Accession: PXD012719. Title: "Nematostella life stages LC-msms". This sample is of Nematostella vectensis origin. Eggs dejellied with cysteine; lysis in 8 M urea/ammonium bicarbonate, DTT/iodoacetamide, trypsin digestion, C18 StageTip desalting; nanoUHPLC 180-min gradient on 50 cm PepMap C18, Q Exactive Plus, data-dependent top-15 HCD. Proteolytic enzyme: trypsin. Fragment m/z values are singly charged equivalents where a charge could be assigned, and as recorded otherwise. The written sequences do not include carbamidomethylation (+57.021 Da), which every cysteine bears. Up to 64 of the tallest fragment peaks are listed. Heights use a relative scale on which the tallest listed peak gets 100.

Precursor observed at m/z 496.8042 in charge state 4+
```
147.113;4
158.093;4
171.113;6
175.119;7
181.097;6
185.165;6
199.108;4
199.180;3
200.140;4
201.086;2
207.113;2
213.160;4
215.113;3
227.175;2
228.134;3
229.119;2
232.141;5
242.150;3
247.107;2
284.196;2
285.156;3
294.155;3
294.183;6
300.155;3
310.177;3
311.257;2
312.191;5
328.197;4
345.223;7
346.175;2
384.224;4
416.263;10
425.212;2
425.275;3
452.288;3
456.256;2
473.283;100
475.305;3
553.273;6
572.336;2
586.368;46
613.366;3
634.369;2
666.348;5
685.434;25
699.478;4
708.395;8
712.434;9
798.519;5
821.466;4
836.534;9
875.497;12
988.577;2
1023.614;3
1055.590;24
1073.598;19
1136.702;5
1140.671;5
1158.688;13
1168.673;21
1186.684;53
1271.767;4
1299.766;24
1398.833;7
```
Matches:
  KKGVAEVYPTIIVLGALGR (prob. 0.99)
Theoretical neutral mass: 1983.1881 Da
Precursor error: -0.2 ppm
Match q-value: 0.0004
Organism: Nematostella vectensis
Measured neutral mass: 1983.188 Da
Residues whose order the peaks leave open: K1-E6, P9-T10
Fragment assignments: 473.283 -> y5, 1186.684 -> b11, 586.368 -> y6, 685.434 -> y7, 1299.766 -> b12, 1055.590 -> b10-H2O, 1168.673 -> b11-H2O, 1073.598 -> b10, 1158.688 -> a11, 875.497 -> b8, 416.263 -> y4, 712.434 -> b7, 345.223 -> y3, 1398.833 -> b13, 175.119 -> y1, 181.097 -> internal-PT-H2O, 185.165 -> internal-IV-CO, 294.183 -> internal-PTI-H2O, 171.113 -> internal-VA, 232.141 -> y2, 798.519 -> y8, 312.191 -> internal-PTI, 199.108 -> internal-PT, 158.093 -> y1-NH3, 1271.767 -> a12, 213.160 -> internal-IV, 328.197 -> y3-NH3, 228.134 -> internal-GVA, 425.275 -> internal-PTII, 199.180 -> internal-II-CO, 242.150 -> internal-LGA, 613.366 -> b6, 300.155 -> internal-VAE, 215.113 -> y2-NH3, 456.256 -> y5-NH3, 227.175 -> internal-II, 229.119 -> internal-EV, 201.086 -> internal-AE